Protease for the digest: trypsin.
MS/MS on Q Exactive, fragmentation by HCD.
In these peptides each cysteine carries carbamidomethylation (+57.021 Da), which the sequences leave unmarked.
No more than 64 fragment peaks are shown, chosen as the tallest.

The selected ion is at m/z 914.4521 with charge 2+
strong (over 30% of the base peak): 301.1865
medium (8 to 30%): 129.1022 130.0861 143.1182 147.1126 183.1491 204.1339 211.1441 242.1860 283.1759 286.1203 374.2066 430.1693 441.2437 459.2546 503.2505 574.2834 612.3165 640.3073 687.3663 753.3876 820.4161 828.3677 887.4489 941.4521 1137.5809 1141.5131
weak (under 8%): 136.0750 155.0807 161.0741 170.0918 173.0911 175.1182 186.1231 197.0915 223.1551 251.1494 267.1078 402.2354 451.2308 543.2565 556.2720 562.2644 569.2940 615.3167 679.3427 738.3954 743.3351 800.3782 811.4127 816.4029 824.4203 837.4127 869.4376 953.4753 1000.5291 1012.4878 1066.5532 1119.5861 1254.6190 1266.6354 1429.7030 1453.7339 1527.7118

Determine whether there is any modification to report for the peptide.
Yes, list deamidation on N12.

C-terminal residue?
K (lysine).

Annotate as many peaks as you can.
{"147.1126": "y(1)", "204.1339": "y(2)", "301.1865": "y(3)", "402.2354": "y(4)", "459.2546": "y(5)", "574.2834": "y(6)", "687.3663": "y(7)", "816.4029": "y(8)", "887.4489": "y(9)", "1000.5291": "y(10)", "1137.5809": "y(11)", "569.2940": "y(11)++", "1266.6354": "y(12)", "1429.7030": "y(13)", "820.4161": "y(15)++", "286.1203": "b(3)", "562.2644": "b(5)", "828.3677": "b(7)", "941.4521": "b(8)", "1012.4878": "b(9)", "1254.6190": "b(11)", "1527.7118": "b(14)", "129.1022": "y(1)-H2O", "130.0861": "y(1)-NH3", "186.1231": "y(2)-H2O", "283.1759": "y(3)-H2O", "441.2437": "y(5)-H2O", "556.2720": "y(6)-H2O", "869.4376": "y(9)-H2O", "1119.5861": "y(11)-H2O", "811.4127": "y(15)-H2O++", "161.0741": "a(2)", "800.3782": "a(7)", "155.0807": "internal-PG", "183.1491": "internal-PL-CO", "211.1441": "internal-PL", "223.1551": "internal-HI-CO", "251.1494": "internal-HI", "267.1078": "internal-EH", "374.2066": "internal-PLY", "430.1693": "internal-YEH", "451.2308": "internal-EHIA", "503.2505": "internal-PLYE", "543.2565": "internal-LYEH", "640.3073": "internal-PLYEH", "753.3876": "internal-PLYEHI", "136.0750": "imm(Y)"}

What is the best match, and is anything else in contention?
GMPLYEHIAELN[Deamidated]GTPGK
Confidence: very high, 99%